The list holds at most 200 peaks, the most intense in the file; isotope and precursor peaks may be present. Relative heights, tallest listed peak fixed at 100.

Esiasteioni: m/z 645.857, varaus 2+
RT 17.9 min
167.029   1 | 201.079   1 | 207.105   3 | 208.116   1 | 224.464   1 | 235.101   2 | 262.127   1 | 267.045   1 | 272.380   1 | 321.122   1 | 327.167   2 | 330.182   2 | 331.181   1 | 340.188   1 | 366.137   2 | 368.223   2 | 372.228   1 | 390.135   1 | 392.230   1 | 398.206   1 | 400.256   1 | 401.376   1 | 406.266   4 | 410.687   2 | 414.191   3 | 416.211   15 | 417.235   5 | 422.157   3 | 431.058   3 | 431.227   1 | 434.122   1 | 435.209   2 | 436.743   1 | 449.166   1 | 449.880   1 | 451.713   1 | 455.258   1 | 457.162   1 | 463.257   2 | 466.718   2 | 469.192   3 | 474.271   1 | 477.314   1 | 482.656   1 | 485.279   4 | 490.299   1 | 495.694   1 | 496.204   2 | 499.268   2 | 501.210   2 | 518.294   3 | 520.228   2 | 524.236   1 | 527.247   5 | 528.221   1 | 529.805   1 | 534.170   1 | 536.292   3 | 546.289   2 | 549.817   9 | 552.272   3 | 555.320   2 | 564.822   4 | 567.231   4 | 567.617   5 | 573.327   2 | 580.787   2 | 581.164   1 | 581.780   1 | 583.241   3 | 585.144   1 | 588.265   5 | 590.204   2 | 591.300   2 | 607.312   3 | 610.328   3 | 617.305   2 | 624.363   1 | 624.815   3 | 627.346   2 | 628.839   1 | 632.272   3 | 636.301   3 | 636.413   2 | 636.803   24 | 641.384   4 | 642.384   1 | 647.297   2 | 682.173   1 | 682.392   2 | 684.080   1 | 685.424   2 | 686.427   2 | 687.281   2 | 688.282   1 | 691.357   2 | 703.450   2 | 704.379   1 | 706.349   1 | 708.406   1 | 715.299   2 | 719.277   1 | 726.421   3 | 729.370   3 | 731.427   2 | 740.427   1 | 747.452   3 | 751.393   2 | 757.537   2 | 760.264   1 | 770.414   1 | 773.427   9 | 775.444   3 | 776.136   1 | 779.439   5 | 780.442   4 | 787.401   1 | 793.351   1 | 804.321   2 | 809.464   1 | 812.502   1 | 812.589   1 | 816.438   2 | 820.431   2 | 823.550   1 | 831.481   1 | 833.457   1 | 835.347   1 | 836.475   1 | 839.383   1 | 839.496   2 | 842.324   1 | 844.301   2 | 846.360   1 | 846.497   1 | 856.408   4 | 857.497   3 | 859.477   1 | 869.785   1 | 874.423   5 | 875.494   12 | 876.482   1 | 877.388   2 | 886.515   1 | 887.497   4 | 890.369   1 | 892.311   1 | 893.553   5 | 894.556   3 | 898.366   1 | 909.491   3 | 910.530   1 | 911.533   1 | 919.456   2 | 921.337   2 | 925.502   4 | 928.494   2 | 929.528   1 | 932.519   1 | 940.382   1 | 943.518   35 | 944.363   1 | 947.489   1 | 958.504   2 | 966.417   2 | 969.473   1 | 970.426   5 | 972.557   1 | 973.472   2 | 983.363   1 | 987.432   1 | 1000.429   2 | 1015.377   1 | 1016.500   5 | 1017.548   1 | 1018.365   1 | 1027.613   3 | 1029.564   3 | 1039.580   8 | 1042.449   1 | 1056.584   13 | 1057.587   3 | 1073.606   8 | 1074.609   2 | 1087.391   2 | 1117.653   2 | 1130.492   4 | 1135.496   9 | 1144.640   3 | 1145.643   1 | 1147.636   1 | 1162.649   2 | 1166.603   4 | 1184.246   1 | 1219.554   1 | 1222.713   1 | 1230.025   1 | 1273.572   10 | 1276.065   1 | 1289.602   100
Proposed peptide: SFIGLKTQPTAQ
Confidence in the match: 99%
Lower-ranked matches: n/a
Monoisotopic mass: 1289.6980 Da
Matched intensity: 23%
Bond coverage: 8 of 11
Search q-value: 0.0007
Termini: one end was not made by the enzyme
Stretches of unproven order: S1-F2, G4-L5, K6-T7
Annotation: 416.211 [y4]; 773.427 [y7]; 943.518 [y9]; 1056.584 [y10]; 518.294 [b5]; 747.452 [b7]; 875.494 [b8]; 972.557 [b9]; 1073.606 [b10]; 1144.640 [b11]; 398.206 [y4-H2O]; 527.247 [y5-NH3]; 925.502 [y9-H2O]; 463.257 [y9-H2O²⁺]; 1039.580 [y10-NH3]; 330.182 [b3-H2O]; 857.497 [b8-H2O]; 490.299 [a5]; 327.167 [int(TQP)]; 400.256 [int(GLKT)]; 455.258 [int(KTQP)]; 1057.587 [y10 isotope]; 1074.609 [b10 isotope]; 1145.643 [b11 isotope]

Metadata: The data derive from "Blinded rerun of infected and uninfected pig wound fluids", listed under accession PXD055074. Sample species: Sus scrofa domesticus. Proteins were digested with trypsin. Spectra from timsTOF HT.